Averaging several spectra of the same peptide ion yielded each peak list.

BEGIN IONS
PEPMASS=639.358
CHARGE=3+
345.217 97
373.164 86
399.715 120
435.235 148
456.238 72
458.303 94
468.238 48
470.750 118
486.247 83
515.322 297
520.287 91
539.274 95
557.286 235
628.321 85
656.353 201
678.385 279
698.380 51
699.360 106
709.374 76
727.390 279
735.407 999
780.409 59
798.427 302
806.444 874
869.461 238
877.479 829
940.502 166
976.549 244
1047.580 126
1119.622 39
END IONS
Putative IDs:
1) TAAELAVAAAAVAAGYGIGLR (very strong, 99%)
Explained intensity: 87%; Backbone bonds with an ion: 15 of 20; Order taken from the database: T1-E4, G19-R21
Marked peaks:
mz,ion
345.22,y3
373.16,b4
458.30,y4
468.24,b5-H2O
486.25,b5
515.32,y5
539.27,b6-H2O
557.29,b6
656.35,b7
678.39,y6
709.37,b8-H2O
727.39,b8
735.41,y7
780.41,b9-H2O
798.43,b9
806.44,y8
869.46,b10
877.48,y9
940.50,b11
976.55,y10
1047.58,y11

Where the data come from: The analysed material came from Zea mays. Precursors were fragmented using CID.